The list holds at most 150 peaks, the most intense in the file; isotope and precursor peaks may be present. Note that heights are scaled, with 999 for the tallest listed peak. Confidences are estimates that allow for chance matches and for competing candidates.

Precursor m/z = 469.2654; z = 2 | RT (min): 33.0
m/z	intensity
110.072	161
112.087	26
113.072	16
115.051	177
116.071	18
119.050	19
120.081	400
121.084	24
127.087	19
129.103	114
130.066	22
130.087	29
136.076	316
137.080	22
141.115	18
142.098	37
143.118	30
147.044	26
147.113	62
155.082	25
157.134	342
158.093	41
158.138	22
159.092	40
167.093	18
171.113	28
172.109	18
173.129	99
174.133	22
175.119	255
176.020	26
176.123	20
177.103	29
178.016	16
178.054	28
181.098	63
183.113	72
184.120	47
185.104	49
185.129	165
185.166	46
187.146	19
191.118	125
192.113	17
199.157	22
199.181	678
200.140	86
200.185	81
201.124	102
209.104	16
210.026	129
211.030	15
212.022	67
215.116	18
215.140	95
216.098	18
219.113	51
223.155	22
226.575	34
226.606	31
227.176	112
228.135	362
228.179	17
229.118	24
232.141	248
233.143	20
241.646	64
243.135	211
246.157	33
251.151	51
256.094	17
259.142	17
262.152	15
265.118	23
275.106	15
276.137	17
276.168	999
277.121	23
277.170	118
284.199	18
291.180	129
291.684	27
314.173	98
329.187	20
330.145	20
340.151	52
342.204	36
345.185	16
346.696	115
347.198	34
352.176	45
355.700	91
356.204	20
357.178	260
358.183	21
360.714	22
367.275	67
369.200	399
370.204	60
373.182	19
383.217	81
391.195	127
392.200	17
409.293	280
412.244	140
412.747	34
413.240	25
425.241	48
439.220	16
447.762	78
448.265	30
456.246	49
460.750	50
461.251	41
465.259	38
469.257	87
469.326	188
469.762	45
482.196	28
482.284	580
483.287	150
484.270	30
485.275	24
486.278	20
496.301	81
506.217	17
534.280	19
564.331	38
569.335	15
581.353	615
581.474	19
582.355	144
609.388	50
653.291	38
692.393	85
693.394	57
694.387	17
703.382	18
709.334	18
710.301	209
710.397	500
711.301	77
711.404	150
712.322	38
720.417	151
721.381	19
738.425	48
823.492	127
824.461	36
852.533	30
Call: [+43.0058]-ALEVIHGR (prob. 0.90)
PTMs: carbamylation on the N-terminus
Theoretical neutral mass: 936.5141 Da
Mass error: +2.3 ppm
Bond coverage: 7 of 7
Protein match: Chlorophyll a-b binding protein 3, chloroplastic (LHCB3, Q9S7M0)
Position in protein: 94-101
Taxon: Arabidopsis thaliana
Observed mass: 936.516 Da
Assigned peaks: y1 175.119 | y2 232.141 | y3 369.200 | y4 482.284 | y4(2+) 241.646 | y5 581.353 | y5(2+) 291.180 | y6 710.397 | y6(2+) 355.700 | y7(2+) 412.244 | b1 115.051 | b2 228.135 | b3 357.178 | b4 456.246 | b5 569.335 | y1-NH3 158.093 | y2-NH3 215.116 | y3-NH3 352.176 | y4-NH3 465.259 | y5-NH3 564.331 | y6-H2O(2+) 346.696 | a2 200.140 | a3 329.187 | precursor-NH3(2+) 460.750 | int(EV-CO) 201.124 | int(LE-CO) 215.140 | int(IH-CO) 223.155 | int(EV) 229.118 | int(LE) 243.135 | int(IH) 251.151 | int(LEV) 342.204 | H immonium 110.072 | R-NH3 immonium 112.087 | y1+i 176.123 | y2+i 233.143 | y5(2+)+i 291.684 | y6-H2O(2+)+i 347.198 | y6(2+)+i 356.204 | b3+i 358.183 | y3+i 370.204 | y7(2+)+i 412.747 | precursor-NH3(2+)+i 461.251 | y4+i 483.287 | y5+i 582.355 | y6+i 711.404

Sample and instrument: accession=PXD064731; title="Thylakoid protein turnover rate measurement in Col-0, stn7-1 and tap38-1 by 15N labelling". Sampled organism(s): Arabidopsis thaliana. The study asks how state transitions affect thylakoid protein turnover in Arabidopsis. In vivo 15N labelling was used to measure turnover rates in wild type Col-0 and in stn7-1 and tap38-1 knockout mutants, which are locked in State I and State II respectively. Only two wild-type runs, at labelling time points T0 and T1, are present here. Enzyme: trypsin. MS2 spectra: HCD, acquired on Orbitrap Exploris 240.